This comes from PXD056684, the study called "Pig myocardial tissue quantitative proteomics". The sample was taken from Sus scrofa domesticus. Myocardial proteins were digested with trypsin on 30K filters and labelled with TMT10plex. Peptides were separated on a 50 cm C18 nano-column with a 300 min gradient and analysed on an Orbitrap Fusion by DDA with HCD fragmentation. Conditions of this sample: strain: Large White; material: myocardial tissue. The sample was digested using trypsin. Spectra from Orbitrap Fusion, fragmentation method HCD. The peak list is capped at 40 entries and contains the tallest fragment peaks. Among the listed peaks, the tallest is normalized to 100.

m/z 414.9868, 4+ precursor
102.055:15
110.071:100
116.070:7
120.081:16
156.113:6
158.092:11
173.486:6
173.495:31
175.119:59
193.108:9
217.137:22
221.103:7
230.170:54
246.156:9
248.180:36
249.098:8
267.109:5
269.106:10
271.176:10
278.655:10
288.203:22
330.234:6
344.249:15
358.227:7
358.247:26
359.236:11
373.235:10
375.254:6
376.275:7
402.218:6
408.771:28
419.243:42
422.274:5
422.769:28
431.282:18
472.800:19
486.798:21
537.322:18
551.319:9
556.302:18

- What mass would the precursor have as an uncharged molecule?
  The value is 1655.918 Da, the product of (m/z − 1.00728) and 4.

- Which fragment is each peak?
  175.119 (y1+ +R), 288.203 (y2+ +I), 419.243 (y3+ +M), 556.302 (y4+ +H), 278.655 (y4++), 358.227 (b1+ +(tmt)-Q), 358.247 (b2++ +K(tmt)), 422.769 (b3++ +E), 486.798 (b4++ +Q), 551.319 (b5++ +E), 158.092 (y1-NH3+), 271.176 (y2-NH3+), 402.218 (y3-NH3+), 330.234 (a1+), 249.098 (int EH-H2O), 267.109 (int EH), 269.106 (int HM), 102.055 (E immonium), 110.071 (H immonium), 230.170 (tag ion)

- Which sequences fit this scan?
  * (tmt)-QK(tmt)EQEHMIR (high, 99%)